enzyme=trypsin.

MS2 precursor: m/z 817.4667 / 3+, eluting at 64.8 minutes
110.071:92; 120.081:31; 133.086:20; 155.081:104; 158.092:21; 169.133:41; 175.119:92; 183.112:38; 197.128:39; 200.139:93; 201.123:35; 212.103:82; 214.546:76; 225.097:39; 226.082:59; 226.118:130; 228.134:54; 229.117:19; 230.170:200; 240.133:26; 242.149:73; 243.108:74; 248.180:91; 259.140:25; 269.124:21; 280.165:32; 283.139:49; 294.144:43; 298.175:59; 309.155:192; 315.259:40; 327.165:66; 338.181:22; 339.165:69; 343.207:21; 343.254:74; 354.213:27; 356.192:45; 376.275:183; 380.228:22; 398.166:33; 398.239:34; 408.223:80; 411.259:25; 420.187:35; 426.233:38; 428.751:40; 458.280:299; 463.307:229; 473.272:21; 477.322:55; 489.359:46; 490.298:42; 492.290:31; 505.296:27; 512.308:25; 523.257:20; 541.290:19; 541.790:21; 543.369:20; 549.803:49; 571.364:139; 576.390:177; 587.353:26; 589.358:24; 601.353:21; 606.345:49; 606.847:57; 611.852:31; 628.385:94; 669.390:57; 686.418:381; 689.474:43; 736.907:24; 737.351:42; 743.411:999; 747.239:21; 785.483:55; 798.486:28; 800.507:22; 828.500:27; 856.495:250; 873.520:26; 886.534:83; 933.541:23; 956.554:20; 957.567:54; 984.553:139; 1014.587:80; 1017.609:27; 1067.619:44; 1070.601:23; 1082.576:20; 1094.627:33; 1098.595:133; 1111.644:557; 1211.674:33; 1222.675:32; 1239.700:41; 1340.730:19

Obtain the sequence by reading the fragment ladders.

The precursor at m/z 817.4667, charge 3+, has a neutral mass of 2449.378 Da.

The y series goes from the C-terminus, and its starting value is water plus a proton (19.018):
y1 175.119: +156.101 = R
y? 490.298: +315.179 = unidentified residues
y? 686.418: +196.120 = a gap, perhaps P + V
y? 785.483: +99.065 = V
y? 886.534: +101.051 = T
y? 957.567: +71.033 = A
y? 1014.587: +57.020 = G
y? 1111.644: +97.057 = P
y? 1239.700: +128.056 = Q
How far from the last y ion to MH+? 1210.69 = unidentified residues

Reading the b ions from the N-terminus, with a proton (1.007) as the start:
b1 343.254: +342.247 = L/I with the terminal +229.16
b2 458.280: +115.026 = D
b3 571.364: +113.084 = L/I
b4 628.385: +57.021 = G
b5 743.411: +115.026 = D
b6 856.495: +113.084 = L/I
b7 984.553: +128.058 = Q
b8 1098.595: +114.042 = N
b9 1211.674: +113.079 = L/I

Partial sequence: (tmt)-LDLGDLQNLQPGATV<gap 196.120><gap 315.179>R. Leu and Ile weigh the same, so both are written L.

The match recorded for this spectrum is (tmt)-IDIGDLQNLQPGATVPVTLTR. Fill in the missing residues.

196.120 Da is PV, whose residues add up to 196.121.
315.179 Da is TLT, whose residues add up to 315.179.
The peptide's calculated mass is 2449.374 Da.

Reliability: very strong
Marked peaks: 155.081 -> internal-PG; 158.092 -> y1-NH3; 169.133 -> internal-VP-CO; 175.119 -> y1; 183.112 -> internal-TV-H2O; 197.128 -> internal-VP; 200.139 -> internal-NL-CO; 201.123 -> internal-TV; 226.118 -> internal-QP; 228.134 -> internal-NL; 229.117 -> internal-DI; 230.170 -> cleaved tag; 242.149 -> internal-LQ; 243.108 -> internal-QN; 259.140 -> y2-NH3; 280.165 -> internal-TVP-H2O; 283.139 -> internal-QPG; 298.175 -> internal-TVP; 315.259 -> a1; 327.165 -> internal-PGAT; 343.254 -> b1; 356.192 -> internal-LQN; 411.259 -> internal-PVTL; 426.233 -> internal-PGATV; 458.280 -> b2; 473.272 -> y4-NH3; 490.298 -> y4; 512.308 -> internal-PVTLT; 543.369 -> a3; 571.364 -> b3; 628.385 -> b4; 669.390 -> y6-NH3; 686.418 -> y6; 743.411 -> b5; 785.483 -> y7; 828.500 -> a6; 856.495 -> b6; 886.534 -> y8; 956.554 -> a7; 957.567 -> y9; 984.553 -> b7; 1014.587 -> y10; 1070.601 -> a8; 1094.627 -> y11-NH3; 1098.595 -> b8; 1111.644 -> y11; 1211.674 -> b9; 1222.675 -> y12-NH3; 1239.700 -> y12